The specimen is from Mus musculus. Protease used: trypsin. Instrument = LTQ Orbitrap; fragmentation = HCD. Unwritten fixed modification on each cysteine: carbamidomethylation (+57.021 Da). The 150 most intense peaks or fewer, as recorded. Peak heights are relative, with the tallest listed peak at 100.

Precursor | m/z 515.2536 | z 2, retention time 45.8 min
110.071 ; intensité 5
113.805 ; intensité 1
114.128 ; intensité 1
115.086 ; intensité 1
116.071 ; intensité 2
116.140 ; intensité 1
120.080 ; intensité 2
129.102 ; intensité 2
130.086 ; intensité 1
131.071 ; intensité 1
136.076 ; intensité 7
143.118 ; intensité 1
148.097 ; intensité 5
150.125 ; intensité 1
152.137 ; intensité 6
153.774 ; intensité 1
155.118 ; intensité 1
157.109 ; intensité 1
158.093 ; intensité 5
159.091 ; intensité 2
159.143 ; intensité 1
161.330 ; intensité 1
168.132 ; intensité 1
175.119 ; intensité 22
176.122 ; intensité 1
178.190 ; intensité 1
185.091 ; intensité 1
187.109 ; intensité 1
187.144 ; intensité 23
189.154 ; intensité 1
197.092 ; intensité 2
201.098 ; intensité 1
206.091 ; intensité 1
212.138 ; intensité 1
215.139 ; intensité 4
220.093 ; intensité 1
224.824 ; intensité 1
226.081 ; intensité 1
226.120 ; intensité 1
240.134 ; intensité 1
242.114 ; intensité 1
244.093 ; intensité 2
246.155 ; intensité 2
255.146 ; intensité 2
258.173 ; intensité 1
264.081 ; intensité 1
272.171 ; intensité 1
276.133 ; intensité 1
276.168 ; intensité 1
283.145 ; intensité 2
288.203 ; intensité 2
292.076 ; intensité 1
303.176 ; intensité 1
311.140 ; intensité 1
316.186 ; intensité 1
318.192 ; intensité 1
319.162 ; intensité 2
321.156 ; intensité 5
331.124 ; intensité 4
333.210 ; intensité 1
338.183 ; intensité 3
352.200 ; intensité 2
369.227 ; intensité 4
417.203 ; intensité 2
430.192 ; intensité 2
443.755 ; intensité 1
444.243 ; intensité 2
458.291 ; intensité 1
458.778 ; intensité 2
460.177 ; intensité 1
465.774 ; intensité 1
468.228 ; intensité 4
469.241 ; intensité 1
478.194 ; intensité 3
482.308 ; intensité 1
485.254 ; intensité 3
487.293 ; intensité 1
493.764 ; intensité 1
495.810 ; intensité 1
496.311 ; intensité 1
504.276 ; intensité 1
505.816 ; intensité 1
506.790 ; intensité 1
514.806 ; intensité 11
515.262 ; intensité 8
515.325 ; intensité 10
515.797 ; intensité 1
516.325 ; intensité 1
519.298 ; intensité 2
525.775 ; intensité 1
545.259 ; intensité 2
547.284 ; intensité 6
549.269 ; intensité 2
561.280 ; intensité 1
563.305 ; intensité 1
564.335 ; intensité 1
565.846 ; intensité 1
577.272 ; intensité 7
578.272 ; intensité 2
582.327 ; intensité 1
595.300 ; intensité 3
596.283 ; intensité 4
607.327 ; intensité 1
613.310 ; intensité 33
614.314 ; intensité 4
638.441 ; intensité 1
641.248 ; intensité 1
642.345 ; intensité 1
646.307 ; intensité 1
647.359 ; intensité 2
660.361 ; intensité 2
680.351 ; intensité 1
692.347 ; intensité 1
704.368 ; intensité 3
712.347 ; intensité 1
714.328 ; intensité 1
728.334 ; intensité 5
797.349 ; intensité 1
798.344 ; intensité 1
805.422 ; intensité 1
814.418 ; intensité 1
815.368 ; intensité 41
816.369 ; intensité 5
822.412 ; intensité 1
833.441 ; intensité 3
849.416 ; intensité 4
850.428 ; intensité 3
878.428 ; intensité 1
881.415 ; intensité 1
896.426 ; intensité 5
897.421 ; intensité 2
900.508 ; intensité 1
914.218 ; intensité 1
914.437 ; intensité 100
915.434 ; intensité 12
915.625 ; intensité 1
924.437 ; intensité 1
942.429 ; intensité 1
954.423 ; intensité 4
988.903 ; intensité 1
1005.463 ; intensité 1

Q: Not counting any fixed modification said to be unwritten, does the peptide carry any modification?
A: Yes - dimethylation on the N-terminus.

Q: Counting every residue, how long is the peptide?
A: Residues: 8.

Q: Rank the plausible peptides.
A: [+28.0313]-SVSDQFYR, fairly high

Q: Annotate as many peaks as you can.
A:
- y7, 914.437
- y6, 815.368
- y4, 613.310
- a2, 187.144
- y1, 175.119
- y7 M+1, 915.434
- immonium Y, 136.076
- y2-NH3, 321.156
- y6 M+1, 816.369
- y5, 728.334
- y1-NH3, 158.093
- y7-H2O, 896.426
- y4-NH3, 596.283
- b2, 215.139
- internal-SDQ, 331.124
- y3-NH3, 468.228
- y4 M+1, 614.314
- internal-SDQF, 478.194
- y4-H2O, 595.300
- y2, 338.183
- y3, 485.254
- immonium F, 120.080
- internal-DQ, 244.093
- internal-VSDQ, 430.192
- b1, 116.071
- internal-FY-CO, 283.145
- b5, 545.259
- b4, 417.203
- internal-QF, 276.133
- internal-FY, 311.140
- y1-H2O, 157.109
- internal-VS, 187.109
- y1 M+1, 176.122
- y6-NH3, 798.344

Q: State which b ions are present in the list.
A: b1, b2, b4 and b5.

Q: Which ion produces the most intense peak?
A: Assignment for m/z 914.437: y7, i.e. the last 7 residues (VSDQFYR), charge 1+.